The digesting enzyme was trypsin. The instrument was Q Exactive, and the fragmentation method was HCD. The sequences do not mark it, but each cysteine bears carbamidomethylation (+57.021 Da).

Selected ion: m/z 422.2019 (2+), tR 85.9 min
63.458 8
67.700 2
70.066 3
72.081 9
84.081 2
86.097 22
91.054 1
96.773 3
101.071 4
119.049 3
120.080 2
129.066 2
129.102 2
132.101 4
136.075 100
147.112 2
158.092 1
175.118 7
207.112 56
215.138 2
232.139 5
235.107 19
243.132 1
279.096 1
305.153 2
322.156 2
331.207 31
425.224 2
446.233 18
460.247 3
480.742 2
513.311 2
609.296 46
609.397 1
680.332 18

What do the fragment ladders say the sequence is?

The precursor has m/z 422.2019 and charge 2+, which gives a neutral mass of 842.389 Da.

y ions in order from the C-terminus, measured from water plus a proton (19.018):
y1 175.118: +156.100 = R
y2 232.139: +57.021 = G
y3 331.207: +99.068 = V
y4 446.233: +115.026 = D
y5 609.296: +163.063 = Y
y6 680.332: +71.036 = A
How far from the last y ion to MH+? 163.06 = Y

Calculated mass 842.392 Da; matched peptide YAYDVGR.

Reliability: confident
Peak assignments: 72.081 imm. V, 136.075 imm. Y, 158.092 y1-NH3, 175.118 y1, 207.112 a2, 232.139 y2, 235.107 b2, 279.096 YD internal, 305.153 y5^2, 331.207 y3, 446.233 y4, 609.296 y5, 680.332 y6